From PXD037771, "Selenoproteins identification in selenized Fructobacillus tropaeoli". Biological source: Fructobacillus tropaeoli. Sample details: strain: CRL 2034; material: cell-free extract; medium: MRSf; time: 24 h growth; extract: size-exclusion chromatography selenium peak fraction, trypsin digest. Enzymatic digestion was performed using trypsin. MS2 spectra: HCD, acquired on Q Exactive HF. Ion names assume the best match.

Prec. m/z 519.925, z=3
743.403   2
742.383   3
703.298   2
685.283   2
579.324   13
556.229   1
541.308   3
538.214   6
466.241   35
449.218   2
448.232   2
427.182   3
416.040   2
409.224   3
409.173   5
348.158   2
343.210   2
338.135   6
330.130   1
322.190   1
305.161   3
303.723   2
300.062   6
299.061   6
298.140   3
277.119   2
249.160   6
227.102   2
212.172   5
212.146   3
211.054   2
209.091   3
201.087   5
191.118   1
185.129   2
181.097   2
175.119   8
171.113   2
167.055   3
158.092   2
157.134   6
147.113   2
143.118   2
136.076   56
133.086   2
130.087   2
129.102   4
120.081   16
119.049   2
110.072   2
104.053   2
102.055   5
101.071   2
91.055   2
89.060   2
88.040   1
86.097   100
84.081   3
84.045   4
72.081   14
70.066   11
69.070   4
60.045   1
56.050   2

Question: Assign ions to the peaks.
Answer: 86.10: imm. L/I | 136.08: imm. Y | 466.24: y4 | 120.08: imm. F | 579.32: y5 | 70.07: imm. P | 175.12: y1 | 338.14: b3-H2O | 538.21: b5-H2O | 409.17: b4-H2O | 201.09: int(EA) | 102.06: a1 | 84.05: imm. E-H2O | 209.09: b2-H2O | 427.18: b4 | 742.38: y6 | 298.14: int(PEA) | 409.22: y3 | 305.16: y2-NH3 | 227.10: b2 | 158.09: y1-NH3 | 143.12: int(IG-CO) | 449.22: y4-NH3 | 171.11: int(IG) | 685.28: b6-H2O | 277.12: int(EF) | 348.16: int(AEF) | 703.30: b6 | 448.23: y4-H2O | 330.13: int(EAE) | 322.19: y2 | 556.23: b5 | 60.05: imm. S

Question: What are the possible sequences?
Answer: {"EPEAEFLYIGSFR": "99%"}

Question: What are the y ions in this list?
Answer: y1, y2, y3, y4, y5 and y6.

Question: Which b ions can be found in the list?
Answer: b2, b4, b5 and b6.

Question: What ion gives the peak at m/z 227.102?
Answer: m/z 227.102, ion b2, the first 2 residues (EP), charge 1+.

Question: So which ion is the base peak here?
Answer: Peak m/z 86.097 -> imm. L/I: the immonium ion of leucine or isoleucine.